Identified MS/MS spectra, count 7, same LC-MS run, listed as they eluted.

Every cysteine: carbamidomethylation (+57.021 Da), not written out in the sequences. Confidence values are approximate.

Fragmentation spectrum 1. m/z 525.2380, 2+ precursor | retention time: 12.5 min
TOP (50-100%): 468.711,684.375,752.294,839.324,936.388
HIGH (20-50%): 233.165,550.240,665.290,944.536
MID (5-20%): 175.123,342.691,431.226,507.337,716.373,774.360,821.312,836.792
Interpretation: IPSSDSQCR
Probability: 99%
Elemental formula: C40H68N14O17S
Calculated mass: 1048.4608 Da
Observed mass: 1048.461 Da
Matched peaks:
| m/z | ion |
|---|---|
| 550.240 | y4 |
| 752.294 | y6 |
| 839.324 | y7 |
| 936.388 | y8 |
| 821.312 | y7-H2O |

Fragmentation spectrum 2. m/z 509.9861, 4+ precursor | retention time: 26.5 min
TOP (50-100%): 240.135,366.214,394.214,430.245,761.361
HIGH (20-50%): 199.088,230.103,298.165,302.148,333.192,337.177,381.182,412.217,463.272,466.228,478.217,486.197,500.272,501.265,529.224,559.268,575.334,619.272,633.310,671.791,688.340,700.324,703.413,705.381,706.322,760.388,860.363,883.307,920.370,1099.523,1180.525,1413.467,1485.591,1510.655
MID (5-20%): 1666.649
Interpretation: EKPGPEDNLHDQCSPWK
Probability: 90%
Elemental formula: C87H129N25O30S
Calculated mass: 2035.9058 Da
Observed mass: 2035.915 Da
Matched peaks:
| m/z | ion |
|---|---|
| 333.192 | y2 |
| 430.245 | y3 |
| 529.224 | y8²⁺ |
| 412.217 | b4 |
| 559.268 | b10²⁺ |
| 240.135 | b2-H2O |
| 1099.523 | b10-H2O |

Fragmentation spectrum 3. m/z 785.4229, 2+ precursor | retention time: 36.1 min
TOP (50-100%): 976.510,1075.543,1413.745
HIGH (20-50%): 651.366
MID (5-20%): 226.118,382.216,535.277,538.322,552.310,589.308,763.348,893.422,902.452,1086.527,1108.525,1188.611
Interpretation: GVPGAIVNVSSQASQR
Probability: 90%
Elemental formula: C65H112N22O23
Calculated mass: 1568.8271 Da
Observed mass: 1568.831 Da
Matched peaks:
| m/z | ion |
|---|---|
| 589.308 | y5 |
| 1075.543 | y10 |
| 1188.611 | y11 |
| 1413.745 | y14 |
| 382.216 | b5 |
| 226.118 | internal PGA |
| 552.310 | internal PGAIVN |

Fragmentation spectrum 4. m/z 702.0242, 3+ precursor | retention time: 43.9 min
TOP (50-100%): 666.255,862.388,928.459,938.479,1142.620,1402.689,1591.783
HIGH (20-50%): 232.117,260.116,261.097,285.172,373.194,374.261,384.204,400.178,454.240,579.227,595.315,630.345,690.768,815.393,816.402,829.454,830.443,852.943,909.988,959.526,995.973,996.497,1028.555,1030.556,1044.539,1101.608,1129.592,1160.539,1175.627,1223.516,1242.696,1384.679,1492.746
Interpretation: IDGNLVIRPYTPVSSDDDK
Probability: 90%
Elemental formula: C91H146N24O33
Calculated mass: 2103.0484 Da
Observed mass: 2103.051 Da
Matched peaks:
| m/z | ion |
|---|---|
| 579.227 | y5 |
| 666.255 | y6 |
| 862.388 | y8 |
| 1492.746 | y13 |
| 1591.783 | y14 |
| 852.943 | y15²⁺ |
| 938.479 | y17²⁺ |
| 995.973 | y18²⁺ |
| 400.178 | b4 |
| 1242.696 | b11 |
| 595.315 | b6-NH3 |

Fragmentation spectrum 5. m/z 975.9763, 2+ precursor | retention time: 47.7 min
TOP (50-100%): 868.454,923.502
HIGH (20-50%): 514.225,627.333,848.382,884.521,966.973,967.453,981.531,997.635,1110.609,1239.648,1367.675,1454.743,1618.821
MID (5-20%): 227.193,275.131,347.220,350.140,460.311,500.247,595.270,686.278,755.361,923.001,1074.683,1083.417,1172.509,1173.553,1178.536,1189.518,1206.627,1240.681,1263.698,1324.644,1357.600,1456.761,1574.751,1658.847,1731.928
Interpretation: EYGFSQEEILQLHSDR
Probability: 90%
Elemental formula: C85H127N23O30
Calculated mass: 1949.9119 Da
Observed mass: 1949.938 Da
Matched peaks:
| m/z | ion |
|---|---|
| 627.333 | y5 |
| 868.454 | y7 |
| 981.531 | y8 |
| 1110.609 | y9 |
| 1239.648 | y10 |
| 1367.675 | y11 |
| 1454.743 | y12 |
| 1658.847 | y14 |
| 350.140 | b3 |
| 1324.644 | b11 |
| 1574.751 | b13 |
| 1178.536 | b10-H2O |
| 966.973 | p-H2O²⁺ |
| 967.453 | p-NH3²⁺ |

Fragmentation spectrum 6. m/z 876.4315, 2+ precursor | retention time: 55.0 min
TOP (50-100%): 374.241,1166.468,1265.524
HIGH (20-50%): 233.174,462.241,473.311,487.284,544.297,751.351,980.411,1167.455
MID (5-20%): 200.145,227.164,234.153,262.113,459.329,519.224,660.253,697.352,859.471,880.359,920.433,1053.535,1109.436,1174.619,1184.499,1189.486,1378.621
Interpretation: ILFIVGENDECLDSK
Probability: 90%
Elemental formula: C76H122N18O27S
Calculated mass: 1750.8448 Da
Observed mass: 1750.848 Da
Matched peaks:
| m/z | ion |
|---|---|
| 980.411 | y8 |
| 1109.436 | y9 |
| 1166.468 | y10 |
| 1265.524 | y11 |
| 1378.621 | y12 |
| 374.241 | b3 |
| 473.311 | internal LFIV |

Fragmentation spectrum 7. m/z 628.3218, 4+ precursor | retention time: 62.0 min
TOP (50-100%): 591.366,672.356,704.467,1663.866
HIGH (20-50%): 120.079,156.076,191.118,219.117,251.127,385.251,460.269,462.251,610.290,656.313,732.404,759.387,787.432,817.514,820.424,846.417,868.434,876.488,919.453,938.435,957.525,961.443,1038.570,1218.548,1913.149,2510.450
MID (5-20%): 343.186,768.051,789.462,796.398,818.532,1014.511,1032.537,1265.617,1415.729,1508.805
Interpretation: FLPGAHVFPGGVLDAADSSPDWVR
Probability: 90%
Elemental formula: C116H168N30O33
Calculated mass: 2509.2390 Da
Observed mass: 2509.258 Da
Matched peaks:
| m/z | ion |
|---|---|
| 460.269 | y3 |
| 672.356 | y5 |
| 759.387 | y6 |
| 846.417 | y7 |
| 961.443 | y8 |
| 1218.548 | y11 |
| 462.251 | internal PGAHV |
| 120.079 | imm F |

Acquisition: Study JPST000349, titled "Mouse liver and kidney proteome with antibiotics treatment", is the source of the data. Derived from Mus musculus. Liver and kidney membrane fractions (crude and plasma membrane), digested and analysed on a TripleTOF 5600 in information-dependent acquisition mode. The digesting enzyme was trypsin. Mass spectrometer: TripleTOF 5600.